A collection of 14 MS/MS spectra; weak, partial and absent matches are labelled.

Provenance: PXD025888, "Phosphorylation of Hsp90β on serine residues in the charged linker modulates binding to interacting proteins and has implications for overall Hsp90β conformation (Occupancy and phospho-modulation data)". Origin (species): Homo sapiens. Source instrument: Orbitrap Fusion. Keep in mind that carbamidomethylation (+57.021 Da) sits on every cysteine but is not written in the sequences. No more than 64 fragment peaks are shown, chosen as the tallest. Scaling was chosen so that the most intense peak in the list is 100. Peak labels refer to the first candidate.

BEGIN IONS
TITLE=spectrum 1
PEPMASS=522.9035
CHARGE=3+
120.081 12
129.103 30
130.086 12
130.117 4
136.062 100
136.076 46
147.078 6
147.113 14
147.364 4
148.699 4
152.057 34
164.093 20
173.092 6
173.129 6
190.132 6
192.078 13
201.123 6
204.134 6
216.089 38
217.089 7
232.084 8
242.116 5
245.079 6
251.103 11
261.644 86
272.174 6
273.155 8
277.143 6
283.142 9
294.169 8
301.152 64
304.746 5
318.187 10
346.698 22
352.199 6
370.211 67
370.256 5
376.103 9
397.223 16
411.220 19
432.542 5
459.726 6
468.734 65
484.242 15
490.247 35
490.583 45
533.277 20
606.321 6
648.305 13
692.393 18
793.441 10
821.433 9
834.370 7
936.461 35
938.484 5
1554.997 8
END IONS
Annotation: 147.11 y1 +K | 204.13 y2 +G | 294.17 b2 +HR | 261.64 b4²⁺ +LD | 318.19 b5²⁺ +L | 692.39 b6 +G | 346.70 b6²⁺ | 821.43 b7 +E | 411.22 b7²⁺ | 936.46 b8 +D | 468.73 b8²⁺ | 129.10 y1-H2O | 130.09 y1-NH3 | 273.16 y3-H3PO4 | 370.21 y4-H3PO4 | 533.28 y5-H3PO4 | 648.31 y6-H3PO4 | 834.37 y8-H3PO4 | 277.14 b2-NH3 | 459.73 b8-H2O²⁺ | 793.44 a7 | 490.25 precursor-H3PO4³⁺ | 245.08 internal ED | 136.08 imm(Y) | 490.58 precursor-H3PO4³⁺+i
Likeliest peptide: HRLDLGEDYPS(+79.97)GK (99%)
Matched intensity: 57%; Protein: ATP-dependent RNA helicase DHX15 (DHX15, O43143); Precursor neutral mass: 1565.689 Da

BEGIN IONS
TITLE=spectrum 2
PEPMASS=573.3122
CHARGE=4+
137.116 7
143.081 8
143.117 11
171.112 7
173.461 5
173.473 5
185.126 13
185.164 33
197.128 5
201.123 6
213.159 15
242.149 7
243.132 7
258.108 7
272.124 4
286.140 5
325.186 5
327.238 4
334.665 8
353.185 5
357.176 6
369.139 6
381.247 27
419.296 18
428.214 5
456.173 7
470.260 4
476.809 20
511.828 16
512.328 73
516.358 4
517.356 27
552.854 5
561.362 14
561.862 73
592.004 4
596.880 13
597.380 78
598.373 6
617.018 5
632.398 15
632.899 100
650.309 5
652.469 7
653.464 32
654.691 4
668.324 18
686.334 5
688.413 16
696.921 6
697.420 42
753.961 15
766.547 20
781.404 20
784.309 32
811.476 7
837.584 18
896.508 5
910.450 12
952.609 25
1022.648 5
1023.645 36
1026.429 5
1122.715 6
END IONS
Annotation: 185.13 y1 +R(+10.01) | 381.25 y3 +PV | 517.36 y4 +K(+8.01) | 653.46 y5 +K(+8.01) | 327.24 y5²⁺ | 766.55 y6 +L | 837.58 y7 +A | 419.30 y7²⁺ | 952.61 y8 +D | 476.81 y8²⁺ | 1023.65 y9 +A | 512.33 y9²⁺ | 1122.72 y10 +V | 561.86 y10²⁺ | 597.38 y11²⁺ +A | 632.90 y12²⁺ +A | 697.42 y13²⁺ +E | 753.96 y14²⁺ +L | 811.48 y15²⁺ +D | 213.16 b2 +VL | 784.31 b7 | 1026.43 b9 +LE | 552.85 y10-H2O²⁺ | 688.41 y13-H2O²⁺ | 896.51 y17-H3PO4²⁺ | 470.26 b5-H3PO4 | 686.33 b7-H3PO4 | 185.16 a2 | 143.08 internal AA | 143.12 internal AV-CO | 171.11 internal AV | 197.13 internal PV | 201.12 internal LS | 242.15 internal AAV | 243.13 internal LE | 258.11 internal ADA | 272.12 internal EAA | 286.14 internal VAD | 357.18 internal AVAD
Likeliest peptide: VLSTS(+79.97)TDLEAAVADALK(+8.01)K(+8.01)PVR(+10.01) (65%) or VLS(+79.97)TSTDLEAAVADALK(+8.01)K(+8.01)PVR(+10.01) (15%) or VLST(+79.97)STDLEAAVADALK(+8.01)K(+8.01)PVR(+10.01) (10%) or VLSTST(+79.97)DLEAAVADALK(+8.01)K(+8.01)PVR(+10.01) (5%)
Protein: CLIP-associating protein 1 (CLASP1, Q7Z460); Precursor neutral mass: 2289.220 Da

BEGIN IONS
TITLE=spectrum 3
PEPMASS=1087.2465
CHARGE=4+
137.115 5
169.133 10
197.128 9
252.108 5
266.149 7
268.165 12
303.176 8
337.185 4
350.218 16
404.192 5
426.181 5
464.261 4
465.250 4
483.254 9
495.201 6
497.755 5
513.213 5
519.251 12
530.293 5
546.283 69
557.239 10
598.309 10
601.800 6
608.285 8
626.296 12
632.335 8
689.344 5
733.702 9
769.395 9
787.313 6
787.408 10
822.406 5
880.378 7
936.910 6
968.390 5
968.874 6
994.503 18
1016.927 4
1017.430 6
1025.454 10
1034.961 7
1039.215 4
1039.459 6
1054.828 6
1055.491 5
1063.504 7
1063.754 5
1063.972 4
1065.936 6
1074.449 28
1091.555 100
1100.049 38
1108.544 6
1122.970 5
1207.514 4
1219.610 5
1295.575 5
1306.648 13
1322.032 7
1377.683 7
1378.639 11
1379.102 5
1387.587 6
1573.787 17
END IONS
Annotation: 303.18 y3 +AGR | 519.25 y5 +SE | 632.34 y6 +L | 769.40 y7 +H | 994.50 y9 +PQ | 497.76 y9²⁺ | 1091.56 y10 +P | 546.28 y10²⁺ | 1219.61 y11 +Q | 1306.65 y12 +S | 1377.68 y13 +A | 689.34 y13²⁺ | 787.41 y15²⁺ +PV | 1100.05 y21²⁺ | 733.70 y21³⁺ | 350.22 b3 +LVH | 464.26 b4 +N | 880.38 b15²⁺ | 936.91 b16²⁺ +L | 1016.93 b17²⁺ +C | 1074.45 b18²⁺ +D | 1122.97 b19²⁺ +P | 601.80 y11-NH3²⁺ | 1295.58 b11-H3PO4 | 787.31 b13-H2O²⁺ | 1025.45 b18-H3PO4²⁺ | 1065.94 b18-NH3²⁺ | 1322.03 b23-NH3²⁺ | 169.13 internal PV-CO | 197.13 internal PV | 252.11 internal HN | 266.15 internal PPA | 268.17 internal PVA | 426.18 internal PPAC | 483.25 internal PVASQ | 513.21 internal PPACS | 557.24 internal PALCD | 626.30 internal PPACSL | 1017.43 b17²⁺+i
Likeliest peptide: LVHNSQACCRS(+79.97)PTPALCDPPACSLPVASQPPQHLSEAGR (60%) or LVHNS(+79.97)QACCRSPTPALCDPPACSLPVASQPPQHLSEAGR (20%) or LVHNSQACCRSPT(+79.97)PALCDPPACSLPVASQPPQHLSEAGR (15%)
Protein: Arginine-glutamic acid dipeptide repeats protein (RERE, Q9P2R6); Precursor neutral mass: 4344.957 Da

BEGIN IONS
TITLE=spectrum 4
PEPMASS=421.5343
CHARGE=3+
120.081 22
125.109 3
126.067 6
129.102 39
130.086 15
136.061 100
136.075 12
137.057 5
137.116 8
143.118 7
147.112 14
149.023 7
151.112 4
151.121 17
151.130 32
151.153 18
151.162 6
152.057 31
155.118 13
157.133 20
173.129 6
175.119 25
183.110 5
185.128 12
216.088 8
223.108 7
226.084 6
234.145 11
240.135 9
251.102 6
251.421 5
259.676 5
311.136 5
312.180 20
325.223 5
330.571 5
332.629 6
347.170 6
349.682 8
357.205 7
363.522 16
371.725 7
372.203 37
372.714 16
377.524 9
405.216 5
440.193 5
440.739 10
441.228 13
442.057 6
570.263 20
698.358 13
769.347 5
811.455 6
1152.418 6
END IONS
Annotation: 175.12 y1 +R | 312.18 y2 +H | 570.26 y4 +EE | 698.36 y5 +K | 349.68 y5²⁺ | 347.17 b6²⁺ | 440.74 y7-H3PO4²⁺
Likeliest peptide: NGLS(+79.97)LKEEHR (99%)
Matched intensity: 14%; Protein: DNA-binding protein Ikaros (IKZF1, Q13422); Precursor neutral mass: 1261.581 Da

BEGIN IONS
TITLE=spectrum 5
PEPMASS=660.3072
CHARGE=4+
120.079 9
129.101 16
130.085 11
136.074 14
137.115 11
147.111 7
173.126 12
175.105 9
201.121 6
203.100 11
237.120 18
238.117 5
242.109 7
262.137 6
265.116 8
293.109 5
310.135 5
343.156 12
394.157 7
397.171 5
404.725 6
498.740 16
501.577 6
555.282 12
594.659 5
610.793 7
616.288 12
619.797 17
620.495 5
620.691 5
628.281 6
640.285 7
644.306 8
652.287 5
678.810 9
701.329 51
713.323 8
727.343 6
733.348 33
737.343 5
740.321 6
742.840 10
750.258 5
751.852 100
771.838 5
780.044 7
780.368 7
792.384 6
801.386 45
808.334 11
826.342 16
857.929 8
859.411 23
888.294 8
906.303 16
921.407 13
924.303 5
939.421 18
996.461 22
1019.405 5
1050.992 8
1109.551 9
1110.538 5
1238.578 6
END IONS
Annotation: 147.11 y1 +K | 262.14 y2 +D | 616.29 y5 +PEQ | 859.41 y7 +SR | 996.46 y8 +H | 498.74 y8²⁺ | 1109.55 y9 +L | 555.28 y9²⁺ | 1238.58 y10 +E | 619.80 y10²⁺ | 701.33 y11²⁺ +Y | 751.85 y12²⁺ +T | 501.58 y12³⁺ | 801.39 y13²⁺ +V | 857.93 y14²⁺ +L | 1050.99 y18²⁺ | 733.35 y19³⁺ +P | 203.10 b2 +TT | 750.26 b7 | 924.30 b9 +SS | 129.10 y1-H2O | 130.09 y1-NH3 | 610.79 y10-H2O²⁺ | 742.84 y12-H2O²⁺ | 792.38 y13-H2O²⁺ | 242.11 b3-H2O | 343.16 b4-H3PO4 | 652.29 b7-H3PO4 | 826.34 b9-H3PO4 | 906.30 b9-H2O | 939.42 b10-H3PO4 | 1019.41 b10-H2O | 175.11 a2 | 173.13 internal SL-CO | 201.12 internal SL | 237.12 internal TY-CO | 265.12 internal TY | 293.11 internal YE | 310.14 internal PPD | 394.16 internal TYE | 397.17 internal PPDS | 136.07 imm(Y) | 1110.54 y9+i
Likeliest peptide: TTGT(+79.97)PPDSSLVTYELHSRPEQDK (85%) or T(+79.97)TGTPPDSSLVTYELHSRPEQDK (5%) or TT(+79.97)GTPPDSSLVTYELHSRPEQDK (5%)
Matched intensity: 81%; Protein: Dynactin subunit 2 (DCTN2, Q13561); Precursor neutral mass: 2637.200 Da

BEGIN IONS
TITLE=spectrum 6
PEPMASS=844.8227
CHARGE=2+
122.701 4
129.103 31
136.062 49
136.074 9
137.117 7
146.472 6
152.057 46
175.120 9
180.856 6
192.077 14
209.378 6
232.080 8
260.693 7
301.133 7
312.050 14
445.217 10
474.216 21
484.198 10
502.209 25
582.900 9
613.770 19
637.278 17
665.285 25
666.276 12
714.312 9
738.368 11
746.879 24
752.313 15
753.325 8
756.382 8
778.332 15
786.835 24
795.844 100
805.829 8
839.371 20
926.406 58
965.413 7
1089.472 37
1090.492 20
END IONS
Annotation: 175.12 y1 +R | 502.21 b5 | 665.29 b6 +Y | 752.31 b7 +S | 445.22 y4-H3PO4 | 839.37 y8-H3PO4 | 926.41 y9-H3PO4 | 1089.47 y10-H3PO4 | 613.77 y11-H3PO4²⁺ | 714.31 y14-H3PO4²⁺ | 484.20 b5-H2O | 965.41 b10-H2O | 474.22 a5 | 637.28 a6 | 795.84 precursor-H3PO4²⁺ | 301.13 internal HY | 136.07 imm(Y) | 753.33 b7+i | 1090.49 y10-H3PO4+i
Likeliest peptide: YGGSHYSSSGYS(+79.97)NSR (35%) or YGGSHYSSSGYSNS(+79.97)R (35%) or YGGSHYSS(+79.97)SGYSNSR (15%) or YGGSHYSSS(+79.97)GYSNSR (10%)
Protein: Serine/arginine-rich splicing factor 8 (SRSF8, Q9BRL6); Precursor neutral mass: 1687.631 Da

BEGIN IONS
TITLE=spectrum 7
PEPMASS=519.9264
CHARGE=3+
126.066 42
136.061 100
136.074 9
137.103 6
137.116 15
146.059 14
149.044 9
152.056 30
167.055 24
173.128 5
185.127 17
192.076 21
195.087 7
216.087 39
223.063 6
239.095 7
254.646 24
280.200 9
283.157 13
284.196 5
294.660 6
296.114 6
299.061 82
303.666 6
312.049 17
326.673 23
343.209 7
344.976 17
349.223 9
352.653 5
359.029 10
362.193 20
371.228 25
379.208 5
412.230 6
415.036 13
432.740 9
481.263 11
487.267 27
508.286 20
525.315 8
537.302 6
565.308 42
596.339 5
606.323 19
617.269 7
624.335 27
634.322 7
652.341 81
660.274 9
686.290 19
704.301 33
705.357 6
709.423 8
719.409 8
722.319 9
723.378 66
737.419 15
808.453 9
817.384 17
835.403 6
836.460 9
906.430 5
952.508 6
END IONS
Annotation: 185.13 y1 +R(+10.01) | 284.20 y2 +V | 371.23 y3 +S | 508.29 y4 +H | 254.65 y4²⁺ | 565.31 y5 +G | 283.16 y5²⁺ | 652.34 y6 +S | 326.67 y6²⁺ | 723.38 y7 +A | 362.19 y7²⁺ | 836.46 y8 +L | 280.20 b2 +R(+10.01)L | 906.43 b8 | 349.22 b3-H3PO4 | 537.30 b5-H3PO4 | 617.27 b5-H2O | 624.34 b6-H3PO4 | 704.30 b6-H2O | 352.65 b6-H2O²⁺ | 737.42 b7-H3PO4 | 817.38 b7-H2O | 808.45 b8-H3PO4 | 952.51 b10-H3PO4 | 487.27 precursor-H3PO4³⁺ | 195.09 internal GH
Likeliest peptide: R(+10.01)LS(+79.97)STSLASGHSVR(+10.01) (70%) or R(+10.01)LSS(+79.97)TSLASGHSVR(+10.01) (25%)
Protein: Serine/threonine-protein kinase D2 (PRKD2, Q9BZL6); Precursor neutral mass: 1556.757 Da

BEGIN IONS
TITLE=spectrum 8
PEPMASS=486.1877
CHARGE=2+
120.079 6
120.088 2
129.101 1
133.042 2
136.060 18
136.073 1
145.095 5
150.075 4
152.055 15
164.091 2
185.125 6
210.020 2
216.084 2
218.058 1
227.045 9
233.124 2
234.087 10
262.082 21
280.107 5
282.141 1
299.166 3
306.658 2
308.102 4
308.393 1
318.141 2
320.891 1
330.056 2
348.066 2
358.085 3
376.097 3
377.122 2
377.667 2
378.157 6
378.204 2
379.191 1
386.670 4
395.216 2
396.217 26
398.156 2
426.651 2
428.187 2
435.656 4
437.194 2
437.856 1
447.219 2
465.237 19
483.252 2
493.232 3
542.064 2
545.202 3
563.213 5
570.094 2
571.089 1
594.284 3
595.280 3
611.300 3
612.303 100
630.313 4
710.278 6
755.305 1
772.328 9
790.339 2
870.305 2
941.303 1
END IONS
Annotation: 185.13 y1 +R(+10.01) | 299.17 y2 +N | 396.22 y3 +P | 563.21 y4 +S(+79.97) | 710.28 y5 +F | 870.31 y6 +C | 435.66 y6²⁺ | 262.08 b2 +TC | 282.14 y2-NH3 | 378.20 y3-H2O | 379.19 y3-NH3 | 465.24 y4-H3PO4 | 545.20 y4-H2O | 233.12 y4-H3PO4²⁺ | 612.30 y5-H3PO4 | 306.66 y5-H3PO4²⁺ | 772.33 y6-H3PO4 | 386.67 y6-H3PO4²⁺ | 426.65 y6-H2O²⁺ | 234.09 a2 | 437.19 precursor-H3PO4²⁺ | 280.11 internal CF-CO | 308.10 internal CF | 120.08 imm(F) | 133.04 imm(C(cam))
Likeliest peptide: TCFS(+79.97)PNR(+10.01) (99%)
Matched intensity: 67%; Protein: Eukaryotic translation initiation factor 3 subunit F (EIF3F, O00303); Precursor neutral mass: 970.361 Da

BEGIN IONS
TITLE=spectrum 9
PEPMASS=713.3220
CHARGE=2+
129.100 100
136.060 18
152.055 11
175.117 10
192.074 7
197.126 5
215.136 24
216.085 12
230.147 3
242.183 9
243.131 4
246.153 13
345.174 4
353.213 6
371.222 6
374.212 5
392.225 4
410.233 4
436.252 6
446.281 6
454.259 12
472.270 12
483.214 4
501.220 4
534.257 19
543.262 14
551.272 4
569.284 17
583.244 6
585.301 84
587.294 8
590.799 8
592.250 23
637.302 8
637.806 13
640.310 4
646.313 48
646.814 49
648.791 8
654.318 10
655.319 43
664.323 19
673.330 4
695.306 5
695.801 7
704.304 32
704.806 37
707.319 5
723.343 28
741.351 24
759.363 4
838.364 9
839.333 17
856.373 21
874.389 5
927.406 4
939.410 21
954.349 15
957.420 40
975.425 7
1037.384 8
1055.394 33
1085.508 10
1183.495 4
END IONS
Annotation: 175.12 y1 +R | 246.15 y2 +A | 374.21 y3 +Q | 585.30 y5 +PN | 839.33 y7 +SS(+79.97) | 954.35 y8 +D | 1055.39 y9 +T | 1183.50 y10 +K | 592.25 y10²⁺ | 648.79 y11²⁺ +L | 243.13 b2 +EL | 371.22 b3 +K | 472.27 b4 +T | 587.29 b5 +D | 654.32 y6-H3PO4 | 741.35 y7-H3PO4 | 856.37 y8-H3PO4 | 957.42 y9-H3PO4 | 1037.38 y9-H2O | 1085.51 y10-H3PO4 | 543.26 y10-H3PO4²⁺ | 583.24 y10-H2O²⁺ | 353.21 b3-H2O | 454.26 b4-H2O | 569.28 b5-H2O | 215.14 a2 | 664.32 precursor-H3PO4²⁺ | 704.30 precursor-H2O²⁺ | 704.81 precursor-NH3²⁺ | 230.15 internal KT | 242.18 internal LK | 345.17 internal KTD
Likeliest peptide: ELKTDSS(+79.97)PNQAR (90%) or ELKTDS(+79.97)SPNQAR (5%)
Matched intensity: 53%; Protein: Polypyrimidine tract-binding protein 1 (PTBP1, P26599); Precursor neutral mass: 1424.629 Da

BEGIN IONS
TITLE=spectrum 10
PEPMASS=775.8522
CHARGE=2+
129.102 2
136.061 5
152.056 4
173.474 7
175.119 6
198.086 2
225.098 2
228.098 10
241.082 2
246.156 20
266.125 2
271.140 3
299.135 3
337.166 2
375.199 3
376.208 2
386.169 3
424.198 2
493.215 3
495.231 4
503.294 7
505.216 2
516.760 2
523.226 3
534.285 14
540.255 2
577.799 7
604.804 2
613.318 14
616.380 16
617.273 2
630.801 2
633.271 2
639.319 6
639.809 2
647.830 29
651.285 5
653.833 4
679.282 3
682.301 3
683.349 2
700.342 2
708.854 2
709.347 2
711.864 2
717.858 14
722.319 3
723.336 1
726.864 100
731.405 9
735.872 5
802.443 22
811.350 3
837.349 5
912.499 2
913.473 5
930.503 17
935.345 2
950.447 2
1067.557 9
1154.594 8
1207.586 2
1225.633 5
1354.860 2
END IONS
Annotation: 175.12 y1 +R | 246.16 y2 +A | 375.20 y3 +E | 503.29 y4 +K | 616.38 y5 +I | 731.41 y6 +D | 802.44 y7 +A | 930.50 y8 +Q | 1067.56 y9 +H | 534.29 y9²⁺ | 1154.59 y10 +S | 577.80 y10²⁺ | 1225.63 y11 +A | 613.32 y11²⁺ | 912.50 y8-H2O | 913.47 y8-NH3 | 604.80 y11-NH3²⁺ | 647.83 y12-H3PO4²⁺ | 683.35 y13-H3PO4²⁺ | 723.34 y13-H2O²⁺ | 228.10 b3-H3PO4 | 299.14 b4-H3PO4 | 386.17 b5-H3PO4 | 523.23 b6-H3PO4 | 651.29 b7-H3PO4 | 722.32 b8-H3PO4 | 837.35 b9-H3PO4 | 639.81 b13-H3PO4²⁺ | 726.86 precursor-H3PO4²⁺ | 225.10 internal SH | 266.13 internal HQ | 337.17 internal HQA | 424.20 internal ASHQ | 376.21 y3+i
Likeliest peptide: SAS(+79.97)ASHQADIKEAR (98%)
Matched intensity: 78%; Protein: Delta(14)-sterol reductase LBR (LBR, Q14739); Precursor neutral mass: 1549.690 Da

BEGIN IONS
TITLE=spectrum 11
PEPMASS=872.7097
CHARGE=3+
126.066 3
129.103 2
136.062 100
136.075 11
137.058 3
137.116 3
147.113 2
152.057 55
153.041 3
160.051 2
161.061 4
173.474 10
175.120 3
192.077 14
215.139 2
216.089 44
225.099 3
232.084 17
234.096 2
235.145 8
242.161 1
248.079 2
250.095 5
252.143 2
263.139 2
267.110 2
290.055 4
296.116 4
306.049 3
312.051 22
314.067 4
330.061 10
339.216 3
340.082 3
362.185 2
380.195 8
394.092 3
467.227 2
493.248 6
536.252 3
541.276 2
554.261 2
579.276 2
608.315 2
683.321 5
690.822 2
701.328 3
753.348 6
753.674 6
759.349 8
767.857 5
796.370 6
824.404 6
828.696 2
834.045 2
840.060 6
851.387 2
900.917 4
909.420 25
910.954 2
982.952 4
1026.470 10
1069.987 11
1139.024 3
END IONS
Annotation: none
Likeliest peptide: no confident match
Precursor neutral mass: 2615.107 Da

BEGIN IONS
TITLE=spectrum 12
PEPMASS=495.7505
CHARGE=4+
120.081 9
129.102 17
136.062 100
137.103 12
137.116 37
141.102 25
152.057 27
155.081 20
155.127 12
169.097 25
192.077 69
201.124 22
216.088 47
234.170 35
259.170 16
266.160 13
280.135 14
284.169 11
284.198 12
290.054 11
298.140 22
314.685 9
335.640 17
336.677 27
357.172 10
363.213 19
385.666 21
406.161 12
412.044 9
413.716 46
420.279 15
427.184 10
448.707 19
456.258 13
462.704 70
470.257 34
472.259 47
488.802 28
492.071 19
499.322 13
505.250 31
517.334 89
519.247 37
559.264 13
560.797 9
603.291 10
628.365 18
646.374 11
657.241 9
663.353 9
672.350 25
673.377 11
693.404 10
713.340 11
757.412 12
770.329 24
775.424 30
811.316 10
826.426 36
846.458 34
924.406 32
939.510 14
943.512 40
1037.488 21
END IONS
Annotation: 155.13 y1 +K(+8.01) | 284.17 y2 +E | 420.28 y3 +K(+8.01) | 517.33 y4 +P | 259.17 y4²⁺ | 646.37 y5 +E | 775.42 y6 +E | 846.46 y7 +A | 943.51 y8 +P | 472.26 y8²⁺ | 663.35 y12²⁺ | 770.33 b6 | 385.67 b6²⁺ | 924.41 b8 +PG | 462.70 b8²⁺ | 1037.49 b9 +L | 519.25 b9²⁺ | 603.29 b11²⁺ +PA | 137.12 y1-H2O | 266.16 y2-H2O | 499.32 y4-H2O | 628.37 y5-H2O | 314.69 y5-H2O²⁺ | 757.41 y6-H2O | 672.35 b6-H3PO4 | 336.68 b6-H3PO4²⁺ | 826.43 b8-H3PO4 | 413.72 b8-H3PO4²⁺ | 939.51 b9-H3PO4 | 470.26 b9-H3PO4²⁺ | 559.26 b10-NH3²⁺ | 141.10 internal PA-CO | 155.08 internal PG | 169.10 internal PA | 234.17 internal PK(+8.01) | 280.14 internal PAE-H2O | 298.14 internal PAE | 363.21 internal EPK(+8.01) | 427.18 internal PAEE
Likeliest peptide: IHR(+10.01)AS(+79.97)DPGLPAEEPK(+8.01)EK(+8.01) (99%)
Matched intensity: 65%; Protein: Multifunctional protein CAD (CAD, P27708); Precursor neutral mass: 1978.973 Da

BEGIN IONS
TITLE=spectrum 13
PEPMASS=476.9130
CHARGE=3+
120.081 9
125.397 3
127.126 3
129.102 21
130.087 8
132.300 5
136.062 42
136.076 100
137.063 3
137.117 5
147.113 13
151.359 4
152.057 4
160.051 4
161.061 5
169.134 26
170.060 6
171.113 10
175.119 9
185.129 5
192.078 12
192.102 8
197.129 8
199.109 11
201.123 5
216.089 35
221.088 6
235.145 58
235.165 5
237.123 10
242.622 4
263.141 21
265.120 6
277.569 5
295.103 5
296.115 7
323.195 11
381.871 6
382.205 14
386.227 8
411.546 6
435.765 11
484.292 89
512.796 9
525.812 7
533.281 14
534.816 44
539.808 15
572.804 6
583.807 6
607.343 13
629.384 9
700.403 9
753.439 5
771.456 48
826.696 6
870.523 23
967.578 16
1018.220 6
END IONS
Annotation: 147.11 y1 +K | 533.28 y9²⁺ | 583.81 y10²⁺ +T | 263.14 b2 +VY | 129.10 y1-H2O | 130.09 y1-NH3 | 700.40 y6-H3PO4 | 771.46 y7-H3PO4 | 386.23 y7-H3PO4²⁺ | 870.52 y8-H3PO4 | 435.77 y8-H3PO4²⁺ | 967.58 y9-H3PO4 | 484.29 y9-H3PO4²⁺ | 534.82 y10-H3PO4²⁺ | 235.15 a2 | 169.13 internal PV-CO | 171.11 internal VA | 197.13 internal PV | 199.11 internal TP | 237.12 internal YT-CO | 265.12 internal YT | 136.08 imm(Y)
Likeliest peptide: VYTPVASRQS(+79.97)LK (60%) or VYTPVAS(+79.97)RQSLK (40%)
Protein: E3 ubiquitin-protein ligase RAD18 (RAD18, Q9NS91); Precursor neutral mass: 1427.717 Da

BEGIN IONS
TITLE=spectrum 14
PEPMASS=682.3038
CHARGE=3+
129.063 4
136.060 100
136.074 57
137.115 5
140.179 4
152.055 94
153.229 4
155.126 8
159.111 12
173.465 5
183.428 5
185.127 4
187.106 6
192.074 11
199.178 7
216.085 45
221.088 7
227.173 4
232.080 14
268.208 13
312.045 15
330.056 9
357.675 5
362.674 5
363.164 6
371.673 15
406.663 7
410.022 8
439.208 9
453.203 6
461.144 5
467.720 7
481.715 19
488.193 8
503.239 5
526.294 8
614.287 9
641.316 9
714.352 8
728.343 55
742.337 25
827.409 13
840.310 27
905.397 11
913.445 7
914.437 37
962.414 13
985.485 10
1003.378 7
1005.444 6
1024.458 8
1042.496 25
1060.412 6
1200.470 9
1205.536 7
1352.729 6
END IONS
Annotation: 155.13 y1 +K(+8.01) | 268.21 y2 +L | 526.29 y4 +EE | 641.32 y5 +D | 728.34 y6 +S | 827.41 y7 +V | 914.44 y8 +S | 985.49 y9 +A | 1042.50 y10 +G | 1205.54 y11 +Y | 840.31 b7 | 1003.38 b8 +Y | 1060.41 b9 +G | 137.12 y1-H2O | 1024.46 y10-H2O | 614.29 b5-H3PO4 | 742.34 b7-H3PO4 | 371.67 b7-H3PO4²⁺ | 905.40 b8-H3PO4 | 453.20 b8-H3PO4²⁺ | 962.41 b9-H3PO4 | 481.72 b9-H3PO4²⁺ | 1200.47 b11-H2O | 129.06 internal GA | 159.11 internal SV-CO | 187.11 internal SV | 221.09 internal YG | 363.16 internal AYGA | 461.14 internal SDEE | 136.07 imm(Y)
Likeliest peptide: S(+79.97)QR(+10.01)YSGAYGASVSDEELK(+8.01) (55%) or SQR(+10.01)YS(+79.97)GAYGASVSDEELK(+8.01) (45%)
Protein: MICOS complex subunit MIC19 (CHCHD3, Q9NX63); Precursor neutral mass: 2043.890 Da